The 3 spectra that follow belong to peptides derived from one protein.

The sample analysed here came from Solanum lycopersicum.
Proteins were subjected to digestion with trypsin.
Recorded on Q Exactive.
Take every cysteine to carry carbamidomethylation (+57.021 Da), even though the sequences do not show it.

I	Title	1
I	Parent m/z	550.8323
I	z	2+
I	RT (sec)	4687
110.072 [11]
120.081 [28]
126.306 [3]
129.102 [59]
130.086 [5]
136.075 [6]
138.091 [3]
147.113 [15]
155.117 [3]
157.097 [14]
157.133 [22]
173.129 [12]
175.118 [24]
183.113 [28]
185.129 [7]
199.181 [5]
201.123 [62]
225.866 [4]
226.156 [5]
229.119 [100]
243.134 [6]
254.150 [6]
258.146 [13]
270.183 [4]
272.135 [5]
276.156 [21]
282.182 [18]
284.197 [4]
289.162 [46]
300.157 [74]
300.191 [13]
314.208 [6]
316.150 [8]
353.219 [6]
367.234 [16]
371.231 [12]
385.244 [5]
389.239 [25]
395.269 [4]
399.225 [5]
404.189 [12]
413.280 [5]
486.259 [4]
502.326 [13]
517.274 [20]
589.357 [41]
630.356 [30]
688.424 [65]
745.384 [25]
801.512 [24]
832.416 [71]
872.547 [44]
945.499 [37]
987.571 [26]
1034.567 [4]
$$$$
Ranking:
#1 LDALVSIIEK (99%)
What each peak is:
mz,ion
147.113,y1
276.156,y2
389.239,y3
502.326,y4
589.357,y5
688.424,y6
801.512,y7
872.547,y8
987.571,y9
229.119,b2
300.157,b3
129.102,y1-18
130.086,y1-17
258.146,y2-18
371.231,y3-18
201.123,a2
157.133,int(AL-28)
185.129,int(AL)
243.134,int(IE)
282.182,int(LVS-18)
284.197,int(ALV)
300.191,int(LVS)
314.208,int(SII)
399.225,int(DALV)

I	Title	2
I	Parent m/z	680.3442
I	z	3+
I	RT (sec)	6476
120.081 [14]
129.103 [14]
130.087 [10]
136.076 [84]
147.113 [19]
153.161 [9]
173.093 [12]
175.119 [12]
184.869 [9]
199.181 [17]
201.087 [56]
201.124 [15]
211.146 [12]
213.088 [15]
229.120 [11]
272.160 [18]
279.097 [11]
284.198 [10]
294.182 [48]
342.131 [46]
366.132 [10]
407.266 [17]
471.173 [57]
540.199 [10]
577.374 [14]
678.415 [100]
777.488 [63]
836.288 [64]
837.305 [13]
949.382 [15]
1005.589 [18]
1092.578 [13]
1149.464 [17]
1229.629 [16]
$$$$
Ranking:
#1 EALPDEESYDLVTGLLFK (99%)
What each peak is:
mz,ion
147.113,y1
294.182,y2
407.266,y3
577.374,y5
678.415,y6
777.488,y7
1005.589,y9
201.087,b2
1149.464,b10
129.103,y1-18
130.087,y1-17
173.093,a2
201.124,int(VT)
211.146,int(LP)
213.088,int(PD)
229.120,int(DL)
272.160,int(TGL)
279.097,int(YD)
284.198,int(GLL)
342.131,int(PDE)
366.132,int(SYD)
471.173,int(PDEE)
120.081,imm(F)
136.076,imm(Y)

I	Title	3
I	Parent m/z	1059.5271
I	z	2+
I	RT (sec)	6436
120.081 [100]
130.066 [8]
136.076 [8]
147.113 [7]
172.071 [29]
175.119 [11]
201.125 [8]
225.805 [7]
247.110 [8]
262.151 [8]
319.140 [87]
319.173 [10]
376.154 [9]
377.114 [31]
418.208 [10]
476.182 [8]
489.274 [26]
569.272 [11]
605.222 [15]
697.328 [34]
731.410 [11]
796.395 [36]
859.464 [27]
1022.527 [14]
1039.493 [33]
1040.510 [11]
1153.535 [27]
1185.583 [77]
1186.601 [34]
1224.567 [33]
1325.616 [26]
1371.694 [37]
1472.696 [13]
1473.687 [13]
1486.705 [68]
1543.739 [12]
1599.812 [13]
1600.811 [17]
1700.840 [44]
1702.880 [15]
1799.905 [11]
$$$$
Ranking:
#1 NGFVTLDSVYYQLENLSR (99%)
What each peak is:
mz,ion
175.119,y1
262.151,y2
489.274,y4
731.410,y6
859.464,y7
1022.527,y8
1185.583,y9
1371.694,y11
1486.705,y12
1599.812,y13
1700.840,y14
1799.905,y15
172.071,b2
319.140,b3
418.208,b4
201.125,int(VT)
120.081,imm(F)
136.076,imm(Y)
1600.811,y13 isotope

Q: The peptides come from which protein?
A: Pentatricopeptide repeat-containing protein-mitochondrial domain-containing protein (LOC101244583, A0A3Q7GGM5).

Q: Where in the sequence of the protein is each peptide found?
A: EALPDEESYDLVTGLLFK (212-229), LDALVSIIEK (268-277), NGFVTLDSVYYQLENLSR (433-450).

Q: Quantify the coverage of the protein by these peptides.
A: That is 46 of 617 residues, so 7%.